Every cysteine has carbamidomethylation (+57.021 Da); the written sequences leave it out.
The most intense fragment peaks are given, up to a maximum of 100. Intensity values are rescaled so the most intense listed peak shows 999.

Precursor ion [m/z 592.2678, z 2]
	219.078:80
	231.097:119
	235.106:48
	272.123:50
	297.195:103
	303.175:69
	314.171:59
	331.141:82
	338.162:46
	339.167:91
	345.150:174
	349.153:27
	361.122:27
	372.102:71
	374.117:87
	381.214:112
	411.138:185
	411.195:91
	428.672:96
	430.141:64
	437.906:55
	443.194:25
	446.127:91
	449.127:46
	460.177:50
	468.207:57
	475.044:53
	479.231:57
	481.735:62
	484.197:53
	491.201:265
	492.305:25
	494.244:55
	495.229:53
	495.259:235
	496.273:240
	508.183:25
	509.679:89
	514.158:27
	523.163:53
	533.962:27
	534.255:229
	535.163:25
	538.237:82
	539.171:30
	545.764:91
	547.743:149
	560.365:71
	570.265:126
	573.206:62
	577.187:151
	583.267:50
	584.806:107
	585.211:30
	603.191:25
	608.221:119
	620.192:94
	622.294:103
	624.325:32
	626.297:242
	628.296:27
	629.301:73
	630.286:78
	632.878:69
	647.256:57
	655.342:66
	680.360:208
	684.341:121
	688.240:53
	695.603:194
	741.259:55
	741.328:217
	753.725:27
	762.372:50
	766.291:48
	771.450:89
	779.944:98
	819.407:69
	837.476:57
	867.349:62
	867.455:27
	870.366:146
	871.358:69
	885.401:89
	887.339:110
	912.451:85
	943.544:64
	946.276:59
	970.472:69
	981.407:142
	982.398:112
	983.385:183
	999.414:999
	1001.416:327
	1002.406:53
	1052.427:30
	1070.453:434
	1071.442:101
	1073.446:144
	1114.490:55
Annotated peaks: y6 at 741.328, y7 +E at 870.366, y8 +E at 999.414, b3 +ALE at 314.171, b6 +EAN at 628.296, y4-H2O at 538.237, y8-H2O at 981.407, y8-H2O++ at 491.201, y9-H2O++ at 547.743, prec-H2O++ at 583.267, int(NDM) at 361.122
Top candidate: ALEEANDMYK (90%)
Molecular formula: C50H78N12O19S | Monoisotopic mass: 1182.5227 Da | Bonds covered: 4 of 9 | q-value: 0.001 | Precursor neutral mass: 1182.521 Da

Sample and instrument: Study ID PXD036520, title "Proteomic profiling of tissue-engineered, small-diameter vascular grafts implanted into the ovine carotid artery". Organism: Ovis aries. The digesting enzyme was trypsin. Mass spectrometer: timsTOF Pro.